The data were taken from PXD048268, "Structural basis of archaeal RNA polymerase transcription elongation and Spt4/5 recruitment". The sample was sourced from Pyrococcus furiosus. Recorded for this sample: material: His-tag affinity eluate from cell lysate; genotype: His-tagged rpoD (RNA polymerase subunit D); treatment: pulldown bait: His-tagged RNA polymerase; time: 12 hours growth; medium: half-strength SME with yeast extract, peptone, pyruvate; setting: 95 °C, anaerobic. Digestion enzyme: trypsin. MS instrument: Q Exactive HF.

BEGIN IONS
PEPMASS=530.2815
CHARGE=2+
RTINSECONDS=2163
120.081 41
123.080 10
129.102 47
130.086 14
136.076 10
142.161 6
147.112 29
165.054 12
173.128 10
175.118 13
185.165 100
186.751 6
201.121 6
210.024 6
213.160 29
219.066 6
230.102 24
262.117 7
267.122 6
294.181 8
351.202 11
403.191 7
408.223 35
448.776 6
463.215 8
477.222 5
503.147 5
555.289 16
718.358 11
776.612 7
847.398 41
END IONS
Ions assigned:
ion	m/z
y1 +K	147.112
y2 +F	294.181
y3 +G	351.202
y4 +G	408.223
y5 +F	555.289
y6 +Y	718.358
y7 +E	847.398
b2 +IV	213.160
y1-H2O	129.102
y1-NH3	130.086
a2	185.165
internal-FGG	262.117
Imm-F	120.081
Imm-Y	136.076
Candidate sequences:
  IVEYFGGFK (confidence 99%)
Precursor mass error: +4.5 ppm
Intensity explained: 74%
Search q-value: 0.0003
Source protein: DUF2666 domain-containing protein (PFDSM3638_10345, A0A5C0XS81)
Position in protein: 189-197
Organism: Pyrococcus furiosus
Measured neutral mass: 1058.548 Da
Order not shown by the fragments: I1-V2